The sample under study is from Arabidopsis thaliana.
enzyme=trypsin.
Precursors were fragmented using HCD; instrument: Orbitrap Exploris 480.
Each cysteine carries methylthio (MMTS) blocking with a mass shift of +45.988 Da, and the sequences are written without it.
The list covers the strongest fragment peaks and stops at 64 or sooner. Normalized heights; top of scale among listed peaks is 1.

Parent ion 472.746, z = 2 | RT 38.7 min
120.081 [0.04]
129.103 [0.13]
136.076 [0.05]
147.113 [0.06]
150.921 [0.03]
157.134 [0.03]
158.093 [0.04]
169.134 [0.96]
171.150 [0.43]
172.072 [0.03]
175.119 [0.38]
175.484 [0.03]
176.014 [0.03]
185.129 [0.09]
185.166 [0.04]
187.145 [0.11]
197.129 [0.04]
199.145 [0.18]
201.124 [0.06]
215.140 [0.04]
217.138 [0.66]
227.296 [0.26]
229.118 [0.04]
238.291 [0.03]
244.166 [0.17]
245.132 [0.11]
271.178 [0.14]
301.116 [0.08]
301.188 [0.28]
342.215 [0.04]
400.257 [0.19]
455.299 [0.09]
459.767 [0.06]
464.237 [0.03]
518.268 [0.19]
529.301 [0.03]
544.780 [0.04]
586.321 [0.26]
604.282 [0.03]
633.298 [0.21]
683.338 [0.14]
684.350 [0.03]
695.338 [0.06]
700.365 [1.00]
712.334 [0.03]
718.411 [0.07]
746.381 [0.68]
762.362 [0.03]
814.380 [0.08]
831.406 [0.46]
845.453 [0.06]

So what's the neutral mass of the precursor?
943.477 Da, which is the difference m/z − 1.00728 multiplied by 2.

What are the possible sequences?
1. LMNGEVGPK	near certain, 99%

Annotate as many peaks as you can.
y1-18: 129.103
y1: 147.113
internal-NG: 172.072
internal-EV-28: 201.124
a2: 217.138
internal-EV: 229.118
y2: 244.166
b2: 245.132
internal-NGE: 301.116
y3: 301.188
y4: 400.257
prec-17^2: 464.237
y5: 529.301
y6: 586.321
y7-17: 683.338
y7: 700.365
y8-17: 814.380
y8: 831.406

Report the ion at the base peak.
The peak at m/z 700.365 belongs to y7, i.e. the last 7 residues (NGEVGPK), charge 1+.

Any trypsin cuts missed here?
The peptide contains none.